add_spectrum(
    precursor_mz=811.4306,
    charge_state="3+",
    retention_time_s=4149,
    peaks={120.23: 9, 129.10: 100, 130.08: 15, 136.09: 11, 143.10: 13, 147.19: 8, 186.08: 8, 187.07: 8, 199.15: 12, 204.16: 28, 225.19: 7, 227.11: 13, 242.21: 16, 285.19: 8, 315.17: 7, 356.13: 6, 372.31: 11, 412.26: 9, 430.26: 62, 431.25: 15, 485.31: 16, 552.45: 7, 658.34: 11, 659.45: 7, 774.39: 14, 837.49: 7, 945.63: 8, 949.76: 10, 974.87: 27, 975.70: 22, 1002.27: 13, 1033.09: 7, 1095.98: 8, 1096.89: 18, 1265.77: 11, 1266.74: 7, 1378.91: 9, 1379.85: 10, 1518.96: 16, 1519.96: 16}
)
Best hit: LKGADPEETILNAFK(+14.02)VFDPEGK (prob. 30%) or LKGADPEETILNAFKVFD(+14.02)PEGK (prob. 5%)
Localization is not certain.
Precursor neutral mass: 2431.270 Da
Matched peaks (top candidate):
y1	147.19
y2	204.16
y4	430.26
y11	1265.77
y12	1378.91
y17^2	974.87
y20^2	1095.98
b2	242.21
b5	485.31
b7^2	356.13
b18^2	1002.27
y1-18	129.10
y3-18	315.17
y4-18	412.26
y7-17	774.39
b2-17	225.19
imm(F)	120.23
y4 13C	431.25
y11 13C	1266.74

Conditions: Species: Homo sapiens. Recorded for this sample: material: endomyocardial biopsy, amyloid-rich microdissected area; clinical group: cardiac amyloidosis; extract: S-Trap tryptic digest. The peptides come from proteins digested with trypsin. Instrument: Orbitrap Fusion, HCD. Fragment tolerance: 0.5 m/z.